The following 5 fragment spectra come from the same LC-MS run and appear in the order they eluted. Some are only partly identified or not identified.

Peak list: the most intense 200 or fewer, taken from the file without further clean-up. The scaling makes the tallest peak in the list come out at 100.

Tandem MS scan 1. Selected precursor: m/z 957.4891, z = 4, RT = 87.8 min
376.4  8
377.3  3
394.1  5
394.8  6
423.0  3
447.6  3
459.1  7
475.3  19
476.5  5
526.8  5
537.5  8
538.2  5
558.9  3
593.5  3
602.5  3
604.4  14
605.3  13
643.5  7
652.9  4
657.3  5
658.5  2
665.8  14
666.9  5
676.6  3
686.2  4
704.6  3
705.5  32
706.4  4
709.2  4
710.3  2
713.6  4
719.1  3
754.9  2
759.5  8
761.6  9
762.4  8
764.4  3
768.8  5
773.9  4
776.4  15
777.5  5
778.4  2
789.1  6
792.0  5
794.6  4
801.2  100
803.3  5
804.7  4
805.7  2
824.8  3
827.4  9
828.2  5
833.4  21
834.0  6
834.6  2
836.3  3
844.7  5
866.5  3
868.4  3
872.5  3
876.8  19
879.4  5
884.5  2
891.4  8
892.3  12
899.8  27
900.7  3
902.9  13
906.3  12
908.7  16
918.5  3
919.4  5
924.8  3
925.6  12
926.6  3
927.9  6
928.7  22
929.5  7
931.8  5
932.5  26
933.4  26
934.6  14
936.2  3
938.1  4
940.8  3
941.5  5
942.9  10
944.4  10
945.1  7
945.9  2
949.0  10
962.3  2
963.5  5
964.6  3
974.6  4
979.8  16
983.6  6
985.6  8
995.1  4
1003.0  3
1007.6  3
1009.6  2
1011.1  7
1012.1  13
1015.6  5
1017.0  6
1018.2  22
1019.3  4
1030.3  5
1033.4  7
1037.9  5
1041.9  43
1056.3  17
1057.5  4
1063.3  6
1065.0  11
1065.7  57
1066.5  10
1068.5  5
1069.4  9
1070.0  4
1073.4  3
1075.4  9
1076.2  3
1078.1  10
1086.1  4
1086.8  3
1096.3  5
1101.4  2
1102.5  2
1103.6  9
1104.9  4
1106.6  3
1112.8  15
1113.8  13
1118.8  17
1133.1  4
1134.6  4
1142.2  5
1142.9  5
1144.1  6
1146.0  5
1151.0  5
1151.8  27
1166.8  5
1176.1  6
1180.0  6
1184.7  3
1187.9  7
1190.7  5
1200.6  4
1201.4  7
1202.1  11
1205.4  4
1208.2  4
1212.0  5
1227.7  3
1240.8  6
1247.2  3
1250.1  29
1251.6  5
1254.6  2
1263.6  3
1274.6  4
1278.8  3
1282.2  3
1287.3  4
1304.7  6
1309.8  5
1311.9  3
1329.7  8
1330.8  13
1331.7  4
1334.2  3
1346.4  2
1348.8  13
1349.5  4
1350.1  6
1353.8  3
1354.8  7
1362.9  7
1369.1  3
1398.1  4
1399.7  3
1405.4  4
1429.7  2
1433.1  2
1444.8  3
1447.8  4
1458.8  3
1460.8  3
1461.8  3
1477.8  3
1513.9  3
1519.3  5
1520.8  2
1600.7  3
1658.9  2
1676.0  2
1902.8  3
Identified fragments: y1 +K(+229.16) (376.4) | y2 +V (475.3) | y3 +E (604.4) | y4 +T (705.5) | y5 +A (776.4) | y6 +D (891.4) | y11 (1329.7) | y12 +E (1458.8) | y16²⁺ (1065.0) | b2 +(+229.16)-K(+229.16)A (658.5) | b7²⁺ (537.5) | b10 +EEE (1460.8) | b15³⁺ (761.6) | b19³⁺ (908.7) | b20³⁺ +A (932.5) | b22³⁺ +AA (979.8) | b24³⁺ +DA (1041.9) | b12-H3PO4²⁺ (801.2) | b17-H3PO4²⁺ (1200.6) | b20-H3PO4²⁺ (1348.8) | parent-H3PO4⁴⁺ (933.4) | y1 isotope (377.3) | y2 isotope (476.5) | y4 isotope (706.4) | y5 isotope (777.5) | b10 isotope (1461.8)
Proposed sequence: (+229.16)-K(+229.16)AEGAGTEEEGT(+79.97)PK(+229.16)ESEPQAAADATEVK(+229.16), more likely than not, 80%; or (+229.16)-K(+229.16)AEGAGTEEEGTPK(+229.16)ES(+79.97)EPQAAADATEVK(+229.16), less likely, 10%; or (+229.16)-K(+229.16)AEGAGT(+79.97)EEEGTPK(+229.16)ESEPQAAADATEVK(+229.16), less likely, 5%
The fragments leave the site open.

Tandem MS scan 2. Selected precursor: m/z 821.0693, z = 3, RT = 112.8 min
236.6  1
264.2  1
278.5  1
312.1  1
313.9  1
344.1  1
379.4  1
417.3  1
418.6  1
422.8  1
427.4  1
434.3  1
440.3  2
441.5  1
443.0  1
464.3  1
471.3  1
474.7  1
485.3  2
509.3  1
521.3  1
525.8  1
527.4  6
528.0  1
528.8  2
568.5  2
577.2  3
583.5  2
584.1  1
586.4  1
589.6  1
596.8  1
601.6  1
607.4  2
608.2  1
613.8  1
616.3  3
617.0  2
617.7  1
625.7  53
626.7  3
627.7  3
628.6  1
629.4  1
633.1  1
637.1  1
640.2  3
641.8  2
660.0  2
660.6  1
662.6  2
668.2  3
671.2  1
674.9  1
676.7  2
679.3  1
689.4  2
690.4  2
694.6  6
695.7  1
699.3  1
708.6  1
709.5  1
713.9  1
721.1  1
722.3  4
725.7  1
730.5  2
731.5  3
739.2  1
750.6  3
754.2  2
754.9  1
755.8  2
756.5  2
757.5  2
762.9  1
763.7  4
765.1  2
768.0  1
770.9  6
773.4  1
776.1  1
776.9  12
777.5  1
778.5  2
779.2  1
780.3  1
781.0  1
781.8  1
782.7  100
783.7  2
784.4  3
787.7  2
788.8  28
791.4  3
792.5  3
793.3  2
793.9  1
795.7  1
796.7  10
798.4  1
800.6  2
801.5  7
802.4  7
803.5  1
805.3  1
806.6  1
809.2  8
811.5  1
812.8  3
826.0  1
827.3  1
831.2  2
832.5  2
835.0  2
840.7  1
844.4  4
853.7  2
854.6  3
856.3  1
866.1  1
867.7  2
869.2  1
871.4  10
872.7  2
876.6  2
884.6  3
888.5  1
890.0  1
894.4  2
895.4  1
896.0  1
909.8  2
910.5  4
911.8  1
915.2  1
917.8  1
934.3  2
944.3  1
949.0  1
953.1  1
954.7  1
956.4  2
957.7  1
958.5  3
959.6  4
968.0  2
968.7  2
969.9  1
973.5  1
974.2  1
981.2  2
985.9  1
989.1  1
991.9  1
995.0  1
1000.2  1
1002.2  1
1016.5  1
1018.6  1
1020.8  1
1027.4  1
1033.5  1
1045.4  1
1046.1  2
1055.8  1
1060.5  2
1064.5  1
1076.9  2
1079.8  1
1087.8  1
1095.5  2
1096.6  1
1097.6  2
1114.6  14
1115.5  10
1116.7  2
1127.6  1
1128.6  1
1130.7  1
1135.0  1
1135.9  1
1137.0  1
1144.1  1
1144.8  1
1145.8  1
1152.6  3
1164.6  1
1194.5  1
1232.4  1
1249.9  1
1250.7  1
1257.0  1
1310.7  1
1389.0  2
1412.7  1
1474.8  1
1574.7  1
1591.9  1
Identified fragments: y5 (527.4) | y6 +L (640.2) | y7 +N (754.2) | y11 (1152.6) | y12²⁺ +P (625.7) | b7 (871.4) | b8 +S (958.5) | b15²⁺ (854.6) | y16-H2O²⁺ (844.4) | b10-H3PO4 (1114.6) | b10-H3PO4 isotope (1115.5)
Proposed sequence: (+229.16)-LGGAVEDSSS(+79.97)PPSTLNLSGAHR, more likely than not, 75%; or (+229.16)-LGGAVEDSSSPPS(+79.97)TLNLSGAHR, less likely, 10%; or (+229.16)-LGGAVEDSS(+79.97)SPPSTLNLSGAHR, less likely, 10%
The fragments leave the site open.

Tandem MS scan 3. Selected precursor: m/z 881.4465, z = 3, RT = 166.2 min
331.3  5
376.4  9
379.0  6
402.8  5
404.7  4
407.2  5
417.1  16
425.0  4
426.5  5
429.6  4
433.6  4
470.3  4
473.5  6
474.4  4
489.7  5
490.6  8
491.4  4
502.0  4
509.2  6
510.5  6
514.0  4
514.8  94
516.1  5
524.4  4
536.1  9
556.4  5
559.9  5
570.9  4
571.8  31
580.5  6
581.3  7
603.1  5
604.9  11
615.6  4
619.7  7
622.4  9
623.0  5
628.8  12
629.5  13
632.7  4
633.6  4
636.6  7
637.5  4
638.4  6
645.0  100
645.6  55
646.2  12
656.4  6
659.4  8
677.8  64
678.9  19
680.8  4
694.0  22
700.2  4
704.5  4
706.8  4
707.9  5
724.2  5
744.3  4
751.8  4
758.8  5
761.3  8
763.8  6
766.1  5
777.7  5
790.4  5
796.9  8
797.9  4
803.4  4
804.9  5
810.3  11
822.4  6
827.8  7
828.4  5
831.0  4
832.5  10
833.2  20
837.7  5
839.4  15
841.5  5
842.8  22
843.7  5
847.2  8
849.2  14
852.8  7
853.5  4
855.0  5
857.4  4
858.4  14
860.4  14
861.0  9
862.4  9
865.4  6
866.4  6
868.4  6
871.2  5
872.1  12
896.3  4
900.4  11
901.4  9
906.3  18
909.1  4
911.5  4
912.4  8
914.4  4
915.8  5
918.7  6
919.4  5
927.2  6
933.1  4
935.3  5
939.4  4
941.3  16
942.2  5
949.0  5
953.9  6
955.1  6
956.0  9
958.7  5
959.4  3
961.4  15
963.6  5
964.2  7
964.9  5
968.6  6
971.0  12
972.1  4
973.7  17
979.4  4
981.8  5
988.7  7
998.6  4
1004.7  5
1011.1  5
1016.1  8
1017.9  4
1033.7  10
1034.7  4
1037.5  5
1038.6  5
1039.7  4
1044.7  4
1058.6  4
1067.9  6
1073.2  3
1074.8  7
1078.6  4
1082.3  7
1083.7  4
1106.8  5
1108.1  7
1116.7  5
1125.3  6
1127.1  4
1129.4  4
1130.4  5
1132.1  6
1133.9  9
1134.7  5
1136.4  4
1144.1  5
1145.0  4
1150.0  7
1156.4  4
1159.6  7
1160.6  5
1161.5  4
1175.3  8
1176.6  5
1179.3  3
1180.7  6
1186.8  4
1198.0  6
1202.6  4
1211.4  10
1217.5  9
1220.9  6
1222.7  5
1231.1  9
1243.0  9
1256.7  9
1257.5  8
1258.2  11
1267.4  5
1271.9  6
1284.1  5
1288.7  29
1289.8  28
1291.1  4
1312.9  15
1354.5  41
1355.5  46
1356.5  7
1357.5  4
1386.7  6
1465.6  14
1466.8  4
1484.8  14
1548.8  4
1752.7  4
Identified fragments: y11²⁺ (629.5) | y12 +P (1354.5) | y12²⁺ (677.8) | y16²⁺ (906.3) | b3 +(+229.16)-AAH (509.2) | b4 +L (622.4) | b6 +PL (832.5) | b6²⁺ (417.1) | b10 (1288.7) | b10²⁺ (645.0) | b14²⁺ (842.8) | b19²⁺ (1133.9) | y8-H3PO4 (860.4) | y8-NH3 (941.3) | b8-H2O²⁺ (514.8) | b17-H3PO4²⁺ (971.0) | y8-NH3 isotope (942.2) | b10 isotope (1289.8)
Proposed sequence: (+229.16)-AAHLPLLTIEPPSDSS(+79.97)VDLSDR, about even, 50%; or (+229.16)-AAHLPLLTIEPPSDS(+79.97)SVDLSDR, less likely, 25%; or (+229.16)-AAHLPLLTIEPPSDSSVDLS(+79.97)DR, less likely, 20%
The fragments leave the site open.

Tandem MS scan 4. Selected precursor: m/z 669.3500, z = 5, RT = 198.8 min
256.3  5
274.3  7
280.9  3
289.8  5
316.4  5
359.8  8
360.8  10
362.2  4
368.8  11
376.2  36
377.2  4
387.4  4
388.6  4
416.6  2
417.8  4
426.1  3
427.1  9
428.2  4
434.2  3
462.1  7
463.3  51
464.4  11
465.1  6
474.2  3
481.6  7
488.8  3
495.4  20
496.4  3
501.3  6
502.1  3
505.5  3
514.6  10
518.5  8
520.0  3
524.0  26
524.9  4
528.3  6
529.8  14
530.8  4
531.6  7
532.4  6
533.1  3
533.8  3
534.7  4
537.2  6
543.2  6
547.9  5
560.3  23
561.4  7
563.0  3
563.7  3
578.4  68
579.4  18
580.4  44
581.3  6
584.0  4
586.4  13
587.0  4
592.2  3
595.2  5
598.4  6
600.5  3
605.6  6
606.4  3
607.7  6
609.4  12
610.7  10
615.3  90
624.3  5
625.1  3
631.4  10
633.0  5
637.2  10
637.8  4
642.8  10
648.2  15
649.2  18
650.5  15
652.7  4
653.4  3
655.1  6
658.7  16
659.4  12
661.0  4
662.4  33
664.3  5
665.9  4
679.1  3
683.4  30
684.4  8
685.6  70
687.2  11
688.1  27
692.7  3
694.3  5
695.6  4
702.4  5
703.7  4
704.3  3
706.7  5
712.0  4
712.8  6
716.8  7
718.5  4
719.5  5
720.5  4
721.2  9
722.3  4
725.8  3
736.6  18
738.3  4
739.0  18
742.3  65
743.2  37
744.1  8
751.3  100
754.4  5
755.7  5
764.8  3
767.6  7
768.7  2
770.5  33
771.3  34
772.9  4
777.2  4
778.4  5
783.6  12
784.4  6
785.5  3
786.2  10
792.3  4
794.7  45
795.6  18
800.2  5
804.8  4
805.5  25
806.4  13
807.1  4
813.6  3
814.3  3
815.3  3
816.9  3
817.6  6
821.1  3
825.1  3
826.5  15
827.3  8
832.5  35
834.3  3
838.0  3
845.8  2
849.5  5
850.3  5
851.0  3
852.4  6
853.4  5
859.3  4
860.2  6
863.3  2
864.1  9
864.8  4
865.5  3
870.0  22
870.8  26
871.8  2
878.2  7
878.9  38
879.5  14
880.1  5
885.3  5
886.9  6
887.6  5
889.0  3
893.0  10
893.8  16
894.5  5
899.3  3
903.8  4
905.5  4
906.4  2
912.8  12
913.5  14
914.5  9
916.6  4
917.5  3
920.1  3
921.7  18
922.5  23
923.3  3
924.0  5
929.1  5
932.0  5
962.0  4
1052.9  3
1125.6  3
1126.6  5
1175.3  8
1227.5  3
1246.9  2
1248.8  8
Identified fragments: y1 +K(+229.16) (376.2) | y2 +S (463.3) | y3 +D (578.4) | y4 +A (649.2) | y5 +S (736.6) | y5²⁺ (368.8) | y6 +L (849.5) | y12²⁺ (794.7) | b10²⁺ (685.6) | b11²⁺ +L (742.3) | b12²⁺ +G (770.5) | b14²⁺ +SE (878.9) | y3-H2O (560.3) | y4-H2O (631.4) | b8²⁺ or b9-H3PO4²⁺ (580.4) | y1 isotope (377.2) | y2 isotope (464.4) | y3-H2O isotope (561.4) | y3 isotope (579.4)
Proposed sequence: (+229.16)-VLSPLRS(+79.97)PPLLGSESPYEDFLSADSK(+229.16), more likely than not, 70%; or (+229.16)-VLS(+79.97)PLRSPPLLGSESPYEDFLSADSK(+229.16), less likely, 30%
The fragments leave the site open.

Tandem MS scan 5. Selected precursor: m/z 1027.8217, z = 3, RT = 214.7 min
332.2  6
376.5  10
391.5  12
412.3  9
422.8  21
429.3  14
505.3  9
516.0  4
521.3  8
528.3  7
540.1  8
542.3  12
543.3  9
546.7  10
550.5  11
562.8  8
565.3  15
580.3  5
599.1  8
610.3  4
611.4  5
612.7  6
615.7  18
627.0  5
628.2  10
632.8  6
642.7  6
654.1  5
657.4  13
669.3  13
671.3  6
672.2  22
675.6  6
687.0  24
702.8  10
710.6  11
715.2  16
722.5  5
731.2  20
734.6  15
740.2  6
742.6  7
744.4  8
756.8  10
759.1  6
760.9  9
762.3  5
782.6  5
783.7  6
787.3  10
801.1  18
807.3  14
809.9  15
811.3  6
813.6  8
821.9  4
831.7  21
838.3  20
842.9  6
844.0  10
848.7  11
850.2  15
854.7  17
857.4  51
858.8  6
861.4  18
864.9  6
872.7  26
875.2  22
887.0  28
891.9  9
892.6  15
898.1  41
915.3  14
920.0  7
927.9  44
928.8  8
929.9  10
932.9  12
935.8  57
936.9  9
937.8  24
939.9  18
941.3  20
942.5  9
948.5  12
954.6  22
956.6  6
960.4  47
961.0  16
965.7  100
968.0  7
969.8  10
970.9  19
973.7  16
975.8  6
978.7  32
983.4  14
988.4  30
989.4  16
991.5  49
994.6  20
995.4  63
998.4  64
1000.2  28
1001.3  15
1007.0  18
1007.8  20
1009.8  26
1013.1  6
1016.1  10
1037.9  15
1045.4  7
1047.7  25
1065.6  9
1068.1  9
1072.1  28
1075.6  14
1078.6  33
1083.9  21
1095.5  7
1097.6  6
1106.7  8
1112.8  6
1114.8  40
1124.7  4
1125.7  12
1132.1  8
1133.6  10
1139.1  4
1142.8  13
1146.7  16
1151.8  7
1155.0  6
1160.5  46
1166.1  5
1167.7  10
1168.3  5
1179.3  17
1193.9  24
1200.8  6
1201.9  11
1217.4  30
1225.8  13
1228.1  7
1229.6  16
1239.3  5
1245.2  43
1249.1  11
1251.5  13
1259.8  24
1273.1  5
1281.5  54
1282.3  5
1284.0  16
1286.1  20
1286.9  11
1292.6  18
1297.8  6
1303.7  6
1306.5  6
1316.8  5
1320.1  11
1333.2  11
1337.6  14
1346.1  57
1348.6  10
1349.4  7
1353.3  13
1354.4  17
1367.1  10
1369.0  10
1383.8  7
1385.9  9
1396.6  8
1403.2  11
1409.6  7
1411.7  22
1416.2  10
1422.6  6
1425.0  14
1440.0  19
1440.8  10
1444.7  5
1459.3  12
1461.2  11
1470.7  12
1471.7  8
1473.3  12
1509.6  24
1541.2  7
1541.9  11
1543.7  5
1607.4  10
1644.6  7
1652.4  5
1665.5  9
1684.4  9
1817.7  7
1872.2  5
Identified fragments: y7 (762.3) | y8 +V (861.4) | y9 +S (948.5) | y16²⁺ (935.8) | y17²⁺ +Q (1000.2) | b4 (671.3) | b5 +A (742.6) | b18²⁺ (1160.5) | b19²⁺ +L (1217.4) | b20²⁺ +E (1281.5) | b21²⁺ +E (1346.1) | b22²⁺ +M (1411.7) | y7-H2O (744.4) | b8-H2O (1065.6) | b14-H3PO4²⁺ (891.9) | b19-H3PO4²⁺ (1168.3) | b6 or b13²⁺ (857.4) | parent-H3PO4³⁺ (995.4)
Proposed sequence: (+229.16)-AIEQADLLQEEDES(+79.97)PRSVLEEMGLA, almost certain, 98%
Error: -1.0 ppm
Order not fixed by the main ion series: A1-Q4, D6-L8, E10-R16, G23-A25

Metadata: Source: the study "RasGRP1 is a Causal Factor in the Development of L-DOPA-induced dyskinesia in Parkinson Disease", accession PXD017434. Material from Mus musculus was analysed. Experimental condition: material: striatum; treatment: L-DOPA; extract: phosphopeptide enrichment (Fe-NTA). The proteins had been digested by trypsin. Mass spectrometer: Orbitrap Fusion. Fragmentation method: CID. Fragment m/z values are accurate only to about 0.5.